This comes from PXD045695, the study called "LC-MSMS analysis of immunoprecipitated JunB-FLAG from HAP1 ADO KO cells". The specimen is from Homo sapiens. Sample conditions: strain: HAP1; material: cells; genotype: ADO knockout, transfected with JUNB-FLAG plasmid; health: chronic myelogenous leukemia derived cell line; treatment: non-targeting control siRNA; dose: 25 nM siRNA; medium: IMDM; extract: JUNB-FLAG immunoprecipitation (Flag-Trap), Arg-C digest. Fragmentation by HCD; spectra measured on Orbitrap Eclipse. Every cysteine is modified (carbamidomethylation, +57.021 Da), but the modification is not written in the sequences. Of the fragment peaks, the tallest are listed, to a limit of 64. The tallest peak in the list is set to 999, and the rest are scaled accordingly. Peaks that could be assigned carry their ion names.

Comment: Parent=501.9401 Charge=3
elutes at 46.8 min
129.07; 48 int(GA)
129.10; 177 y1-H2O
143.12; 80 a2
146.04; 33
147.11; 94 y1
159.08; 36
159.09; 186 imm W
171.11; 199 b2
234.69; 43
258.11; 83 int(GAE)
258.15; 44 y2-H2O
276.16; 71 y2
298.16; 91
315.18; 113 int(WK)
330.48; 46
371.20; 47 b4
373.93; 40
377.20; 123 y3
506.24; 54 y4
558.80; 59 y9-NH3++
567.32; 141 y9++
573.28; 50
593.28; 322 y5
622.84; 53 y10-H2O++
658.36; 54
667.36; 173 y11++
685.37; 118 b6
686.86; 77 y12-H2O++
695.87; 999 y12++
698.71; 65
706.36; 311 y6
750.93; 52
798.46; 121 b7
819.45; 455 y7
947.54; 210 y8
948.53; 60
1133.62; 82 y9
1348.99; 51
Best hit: LGAEWKLLSETEK - 0.99
PTMs: none | Share of listed intensity explained: 88% | Backbone bonds with an ion: 11 of 12 | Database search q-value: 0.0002 | Source protein: Transcription factor SOX-2 (SOX2, P48431) | Position in protein: 75-87 | Taxon: Homo sapiens | Measured neutral mass: 1502.798 Da | Residues the ladder does not order: A3-E4